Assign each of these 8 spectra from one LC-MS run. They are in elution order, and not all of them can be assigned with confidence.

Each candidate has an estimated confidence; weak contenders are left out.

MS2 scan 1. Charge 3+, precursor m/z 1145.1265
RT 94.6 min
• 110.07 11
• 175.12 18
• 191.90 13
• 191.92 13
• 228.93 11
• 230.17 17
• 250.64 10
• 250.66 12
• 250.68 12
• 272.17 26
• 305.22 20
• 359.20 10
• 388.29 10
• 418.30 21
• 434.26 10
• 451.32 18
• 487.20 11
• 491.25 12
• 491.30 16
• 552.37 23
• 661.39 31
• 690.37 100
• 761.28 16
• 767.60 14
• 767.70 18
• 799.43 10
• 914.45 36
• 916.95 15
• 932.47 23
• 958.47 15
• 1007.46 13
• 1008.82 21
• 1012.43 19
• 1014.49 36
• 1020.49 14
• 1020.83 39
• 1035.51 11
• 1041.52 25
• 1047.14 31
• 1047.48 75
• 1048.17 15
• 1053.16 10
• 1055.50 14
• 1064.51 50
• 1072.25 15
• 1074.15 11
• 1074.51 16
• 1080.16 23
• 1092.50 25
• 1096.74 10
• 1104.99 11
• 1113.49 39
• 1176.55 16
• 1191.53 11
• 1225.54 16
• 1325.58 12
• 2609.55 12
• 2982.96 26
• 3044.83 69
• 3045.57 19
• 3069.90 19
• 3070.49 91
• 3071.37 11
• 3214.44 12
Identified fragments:
- imm. H, 110.07
- y1, 175.12
- y2, 272.17
- cleaved tag, 305.22
- y3, 359.20
- b1, 418.30
- b3, 661.39
- y6, 690.37
- y17-H3PO4²⁺, 916.95
- y18-H3PO4²⁺, 1007.46
- b6-H3PO4, 1012.43
- y20-H3PO4²⁺, 1113.49
Call: [TMTpro]-LQDS[Phospho]S[Phospho]DPDT[Phospho]GSEEEVSSRLS[Phospho]PPHSPR
Estimated probability: 0.35
Could also be: [TMTpro]-LQDS[Phospho]S[Phospho]DPDTGS[Phospho]EEEVSSRLS[Phospho]PPHSPR (confidence 0.05); [TMTpro]-LQDS[Phospho]S[Phospho]DPDTGSEEEVSS[Phospho]RLS[Phospho]PPHSPR (confidence 0.05); [TMTpro]-LQDS[Phospho]S[Phospho]DPDTGSEEEVS[Phospho]SRLS[Phospho]PPHSPR (confidence 0.05)
The site of the modification is ambiguous.

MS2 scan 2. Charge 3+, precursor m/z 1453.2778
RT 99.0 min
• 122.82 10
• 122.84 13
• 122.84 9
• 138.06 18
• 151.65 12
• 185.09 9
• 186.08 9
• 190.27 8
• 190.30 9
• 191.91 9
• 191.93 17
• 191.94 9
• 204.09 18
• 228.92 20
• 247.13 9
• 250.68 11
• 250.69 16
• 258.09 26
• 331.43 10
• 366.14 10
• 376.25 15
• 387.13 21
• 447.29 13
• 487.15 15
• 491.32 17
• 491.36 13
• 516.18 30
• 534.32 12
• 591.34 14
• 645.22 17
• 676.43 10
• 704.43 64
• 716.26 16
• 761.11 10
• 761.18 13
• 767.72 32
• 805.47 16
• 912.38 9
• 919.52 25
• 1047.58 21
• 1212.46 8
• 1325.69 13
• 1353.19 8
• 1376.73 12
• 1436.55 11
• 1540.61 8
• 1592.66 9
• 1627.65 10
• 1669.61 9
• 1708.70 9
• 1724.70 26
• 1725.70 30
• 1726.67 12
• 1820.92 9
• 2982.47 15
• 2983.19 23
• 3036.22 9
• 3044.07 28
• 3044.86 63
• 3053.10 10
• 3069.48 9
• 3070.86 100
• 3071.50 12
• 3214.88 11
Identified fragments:
- y2, 247.13
- b1, 376.25
- PC[Carbamidomethyl]E internal, 387.13
- b2, 447.29
- PC[Carbamidomethyl]EE internal, 516.18
- b3, 534.32
- b4, 591.34
- PC[Carbamidomethyl]EEE internal, 645.22
- a5, 676.43
- b5, 704.43
- PC[Carbamidomethyl]EEEA internal, 716.26
- b6, 805.47
- y8, 912.38
- b7, 919.52
- b8, 1047.58
- b11-H3PO4, 1376.73
- y13-NH3, 1436.55
- y14, 1540.61
- y15, 1627.65
- y16, 1724.70
- y16 iso1, 1725.70
- b15-H3PO4, 1820.92
Call: [TMTpro]-AASGITNQM[Oxidation]S[Phospho]IDELSPC[Carbamidomethyl]EEEAPSSPAEDEHNQN[Deamidated]GNLD
Estimated probability: 0.60
Could also be: [TMTpro]-AASGITNQM[Oxidation]S[Phospho]IDELSPC[Carbamidomethyl]EEEAPSSPAEDEHN[Deamidated]QNGNLD (confidence 0.10); [TMTpro]-AASGITNQM[Oxidation]S[Phospho]IDELSPC[Carbamidomethyl]EEEAPSSPAEDEHNQNGN[Deamidated]LD (confidence 0.10)

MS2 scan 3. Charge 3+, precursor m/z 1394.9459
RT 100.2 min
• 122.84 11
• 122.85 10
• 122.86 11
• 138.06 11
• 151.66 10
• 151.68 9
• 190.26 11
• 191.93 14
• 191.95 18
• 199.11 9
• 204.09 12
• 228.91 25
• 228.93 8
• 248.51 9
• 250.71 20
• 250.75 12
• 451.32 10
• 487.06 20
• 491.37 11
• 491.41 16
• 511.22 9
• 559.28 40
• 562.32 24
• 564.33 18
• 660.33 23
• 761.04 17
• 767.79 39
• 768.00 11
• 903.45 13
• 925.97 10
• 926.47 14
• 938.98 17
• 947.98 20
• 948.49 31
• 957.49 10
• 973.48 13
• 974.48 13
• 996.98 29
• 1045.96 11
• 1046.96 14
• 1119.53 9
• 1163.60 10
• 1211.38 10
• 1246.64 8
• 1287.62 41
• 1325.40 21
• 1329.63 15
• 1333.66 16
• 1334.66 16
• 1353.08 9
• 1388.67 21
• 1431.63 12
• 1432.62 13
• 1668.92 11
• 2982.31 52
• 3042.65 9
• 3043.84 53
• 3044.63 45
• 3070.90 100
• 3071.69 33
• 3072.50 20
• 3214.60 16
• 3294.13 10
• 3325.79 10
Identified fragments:
- y5, 559.28
- b3, 564.33
- y6, 660.33
- y9, 903.45
- b7, 948.49
- y11, 1119.53
- b10, 1163.60
- b11-H3PO4, 1246.64
- y13, 1287.62
- y14, 1388.67
Call: [TMTpro]-SATPATDGSAT[Phospho]PATDGSVT[Phospho]PATDGSITPATDGSVTPATDR picked at isotope +1
Estimated probability: 0.30
Could also be: [TMTpro]-SATPATDGSAT[Phospho]PATDGSVTPATDGS[Phospho]ITPATDGSVTPATDR picked at isotope +1 (confidence 0.15); [TMTpro]-SATPATDGSAT[Phospho]PATDGS[Phospho]VTPATDGSITPATDGSVTPATDR picked at isotope +1 (confidence 0.10); [TMTpro]-SATPATDGSAT[Phospho]PATDGSVTPAT[Phospho]DGSITPATDGSVTPATDR picked at isotope +1 (confidence 0.10)
The site of the modification is ambiguous.

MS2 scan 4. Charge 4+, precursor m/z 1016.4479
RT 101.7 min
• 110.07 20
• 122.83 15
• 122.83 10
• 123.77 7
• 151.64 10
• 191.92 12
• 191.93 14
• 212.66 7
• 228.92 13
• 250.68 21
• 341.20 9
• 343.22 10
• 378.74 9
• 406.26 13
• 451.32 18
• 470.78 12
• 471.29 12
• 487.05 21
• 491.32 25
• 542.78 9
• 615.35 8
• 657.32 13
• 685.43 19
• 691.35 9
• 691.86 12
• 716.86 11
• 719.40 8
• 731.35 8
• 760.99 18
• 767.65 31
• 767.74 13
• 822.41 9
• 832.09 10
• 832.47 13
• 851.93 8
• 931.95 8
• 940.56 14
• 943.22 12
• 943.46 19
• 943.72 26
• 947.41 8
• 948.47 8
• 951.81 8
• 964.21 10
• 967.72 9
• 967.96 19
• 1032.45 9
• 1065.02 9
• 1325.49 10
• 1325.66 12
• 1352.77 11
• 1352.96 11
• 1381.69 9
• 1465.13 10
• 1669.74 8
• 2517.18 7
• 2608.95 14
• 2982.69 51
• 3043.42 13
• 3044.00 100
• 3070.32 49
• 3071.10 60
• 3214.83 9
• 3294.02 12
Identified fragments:
- imm. H, 110.07
- y3²⁺, 343.22
- y4²⁺, 378.74
- b1, 406.26
- y1, 451.32
- y6²⁺, 470.78
- y6²⁺ iso1, 471.29
- y3, 685.43
- y10²⁺, 691.35
- y10²⁺ iso1, 691.86
- b4, 719.40
- b5, 832.47
- y15²⁺, 931.95
- y6, 940.56
- y10, 1381.69
Call: [TMTpro]-TPSELHNDNFS[Phospho]LS[Phospho]T[Phospho]IAEGSHPNDDPSAPHK[TMTpro]
Estimated probability: 0.50
Could also be: [TMTpro]-TPSELHNDNFS[Phospho]LS[Phospho]TIAEGS[Phospho]HPNDDPSAPHK[TMTpro] (confidence 0.10); [TMTpro]-TPSELHNDNFSLS[Phospho]T[Phospho]IAEGS[Phospho]HPNDDPSAPHK[TMTpro] (confidence 0.05); [TMTpro]-TPSELHNDNFS[Phospho]LST[Phospho]IAEGS[Phospho]HPNDDPSAPHK[TMTpro] (confidence 0.05)
The site of the modification is ambiguous.

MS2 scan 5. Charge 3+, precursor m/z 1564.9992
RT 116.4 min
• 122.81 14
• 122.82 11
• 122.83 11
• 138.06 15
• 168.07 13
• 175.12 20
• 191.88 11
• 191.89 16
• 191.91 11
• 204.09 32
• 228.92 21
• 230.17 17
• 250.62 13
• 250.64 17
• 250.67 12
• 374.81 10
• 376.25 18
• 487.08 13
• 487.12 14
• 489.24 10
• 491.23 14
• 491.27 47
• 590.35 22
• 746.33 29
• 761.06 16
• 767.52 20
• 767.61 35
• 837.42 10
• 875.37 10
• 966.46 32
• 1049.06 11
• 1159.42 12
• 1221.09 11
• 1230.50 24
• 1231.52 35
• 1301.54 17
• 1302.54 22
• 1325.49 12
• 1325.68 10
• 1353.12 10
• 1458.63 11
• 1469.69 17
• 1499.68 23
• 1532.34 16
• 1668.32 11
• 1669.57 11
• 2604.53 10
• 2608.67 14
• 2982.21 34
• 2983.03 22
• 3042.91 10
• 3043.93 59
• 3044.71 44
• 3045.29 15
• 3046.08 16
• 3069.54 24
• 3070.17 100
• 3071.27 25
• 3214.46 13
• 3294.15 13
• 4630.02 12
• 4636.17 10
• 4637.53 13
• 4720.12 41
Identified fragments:
- y1, 175.12
- b1, 376.25
- y4, 489.24
- b2, 491.27
- b3, 590.35
- y6, 746.33
- b5, 837.42
- y7, 875.37
- b6, 966.46
- y10, 1230.50
- y10 iso1, 1231.52
- y11, 1301.54
- y11 iso1, 1302.54
Call: [TMTpro]-ADVSC[Carbamidomethyl]EPLEEVEK[TMTpro]C[Carbamidomethyl]S[Phospho]DS[Phospho]QSWEGVAPEEEPC[Carbamidomethyl]AENR picked at isotope +2
Estimated probability: 0.30
Could also be: [TMTpro]-ADVSC[Carbamidomethyl]EPLEEVEK[TMTpro]C[Carbamidomethyl]S[Phospho]DSQS[Phospho]WEGVAPEEEPC[Carbamidomethyl]AENR picked at isotope +2 (confidence 0.30); [TMTpro]-ADVSC[Carbamidomethyl]EPLEEVEK[TMTpro]C[Carbamidomethyl]SDS[Phospho]QS[Phospho]WEGVAPEEEPC[Carbamidomethyl]AENR picked at isotope +2 (confidence 0.25)
The site of the modification is ambiguous.

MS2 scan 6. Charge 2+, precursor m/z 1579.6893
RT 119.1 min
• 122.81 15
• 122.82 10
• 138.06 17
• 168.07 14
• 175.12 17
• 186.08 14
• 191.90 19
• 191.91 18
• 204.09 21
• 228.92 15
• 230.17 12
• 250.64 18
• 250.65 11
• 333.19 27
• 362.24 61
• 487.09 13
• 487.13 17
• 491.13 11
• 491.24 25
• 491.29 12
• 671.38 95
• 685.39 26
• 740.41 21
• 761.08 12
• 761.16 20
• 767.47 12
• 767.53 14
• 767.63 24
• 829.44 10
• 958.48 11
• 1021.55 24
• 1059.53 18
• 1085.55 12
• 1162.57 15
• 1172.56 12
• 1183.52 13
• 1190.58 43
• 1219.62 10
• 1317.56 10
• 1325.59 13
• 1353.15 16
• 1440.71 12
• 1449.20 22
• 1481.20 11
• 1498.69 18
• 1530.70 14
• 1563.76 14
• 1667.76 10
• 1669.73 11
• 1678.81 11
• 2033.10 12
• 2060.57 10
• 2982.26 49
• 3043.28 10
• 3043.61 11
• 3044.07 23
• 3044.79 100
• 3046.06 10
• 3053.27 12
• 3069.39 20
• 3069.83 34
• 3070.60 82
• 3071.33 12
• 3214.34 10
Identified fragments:
- y1, 175.12
- y3, 333.19
- b1, 362.24
- y6, 671.38
- b4, 685.39
- y7-H3PO4, 740.41
- b6, 829.44
- b7, 958.48
- b8, 1059.53
- y10-H3PO4, 1085.55
- a9, 1162.57
- b9-H2O, 1172.56
- y10, 1183.52
- b9, 1190.58
- b12, 1563.76
- b13, 1678.81
Call: [TMTpro]-GPPEGSETMPYIDES[Phospho]PTM[Oxidation]S[Phospho]PQLSAR picked at isotope +1
Estimated probability: 0.98
Molecular formula: C121[13C]7H204N30[15N]2O52P2S2

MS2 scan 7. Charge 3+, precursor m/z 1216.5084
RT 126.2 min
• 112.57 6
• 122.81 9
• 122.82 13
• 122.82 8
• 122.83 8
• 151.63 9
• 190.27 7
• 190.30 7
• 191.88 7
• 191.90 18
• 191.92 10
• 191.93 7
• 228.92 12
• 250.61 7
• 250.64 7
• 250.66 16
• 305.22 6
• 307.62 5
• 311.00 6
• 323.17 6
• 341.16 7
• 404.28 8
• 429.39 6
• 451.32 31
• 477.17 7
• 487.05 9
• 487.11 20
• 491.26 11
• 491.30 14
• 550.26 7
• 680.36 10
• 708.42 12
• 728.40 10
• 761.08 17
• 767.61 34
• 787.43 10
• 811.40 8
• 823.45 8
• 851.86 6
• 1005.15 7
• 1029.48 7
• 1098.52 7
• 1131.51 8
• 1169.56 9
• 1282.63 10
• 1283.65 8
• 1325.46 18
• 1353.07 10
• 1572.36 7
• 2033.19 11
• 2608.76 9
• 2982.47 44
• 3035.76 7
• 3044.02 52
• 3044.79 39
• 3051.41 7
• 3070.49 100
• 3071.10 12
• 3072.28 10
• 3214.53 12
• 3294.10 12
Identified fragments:
- cleaved tag, 305.22
- b1, 404.28
- y1, 451.32
- b3, 680.36
- y3, 708.42
- b4, 811.40
- y4, 823.45
- b7, 1098.52
- b8, 1169.56
- b9, 1282.63
Call: [TMTpro]-VEM[Oxidation]MSEAALNGN[Deamidated]GEDLNS[Phospho]Y[Phospho]DSDDQEK[TMTpro] picked at isotope +1
Estimated probability: 0.20
Could also be: [TMTpro]-VEM[Oxidation]MSEAALNGNGEDLNSY[Phospho]DS[Phospho]DDQEK[TMTpro] picked at isotope +2 (confidence 0.20); [TMTpro]-VEM[Oxidation]MSEAALNGNGEDLNS[Phospho]YDS[Phospho]DDQEK[TMTpro] picked at isotope +2 (confidence 0.20); [TMTpro]-VEM[Oxidation]MSEAALN[Deamidated]GNGEDLNS[Phospho]Y[Phospho]DSDDQEK[TMTpro] picked at isotope +1 (confidence 0.15)

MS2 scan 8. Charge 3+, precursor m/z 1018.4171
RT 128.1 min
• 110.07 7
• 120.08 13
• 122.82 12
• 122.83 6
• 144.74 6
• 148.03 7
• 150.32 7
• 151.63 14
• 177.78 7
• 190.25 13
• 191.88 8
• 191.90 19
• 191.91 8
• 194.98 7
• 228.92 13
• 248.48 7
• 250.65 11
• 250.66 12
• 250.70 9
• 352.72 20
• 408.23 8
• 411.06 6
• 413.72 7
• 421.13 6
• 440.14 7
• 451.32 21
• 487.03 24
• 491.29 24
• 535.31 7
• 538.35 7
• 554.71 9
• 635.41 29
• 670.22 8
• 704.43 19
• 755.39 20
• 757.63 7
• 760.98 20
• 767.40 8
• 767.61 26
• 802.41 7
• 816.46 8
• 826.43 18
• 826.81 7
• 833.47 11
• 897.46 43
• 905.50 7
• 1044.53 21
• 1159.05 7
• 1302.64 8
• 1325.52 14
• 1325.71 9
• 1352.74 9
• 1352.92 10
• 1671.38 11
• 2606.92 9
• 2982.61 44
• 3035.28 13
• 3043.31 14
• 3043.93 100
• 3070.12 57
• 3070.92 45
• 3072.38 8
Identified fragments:
- imm. F, 120.08
- y4-H3PO4²⁺, 352.72
- y1, 451.32
- b2, 535.31
- y2, 538.35
- y3, 635.41
- y4-H3PO4, 704.43
- b4, 755.39
- y4, 802.41
- b5, 826.43
- y5-H3PO4, 833.47
- b6, 897.46
- b7, 1044.53
Call: [TMTpro]-TEGYAAFQEDS[Phospho]S[Phospho]GDEAES[Phospho]PSK[TMTpro]
Estimated probability: 0.85
Molecular formula: C107[13C]14H186N25[15N]4O56P3

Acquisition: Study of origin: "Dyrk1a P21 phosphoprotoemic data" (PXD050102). The sample analysed here came from Mus musculus. Conditions of this sample: material: whole brain; time: postnatal day 21; extract: phosphopeptide immunoaffinity enrichment. The peptides result from digestion with trypsin. Data were collected with HCD fragmentation on Orbitrap Fusion.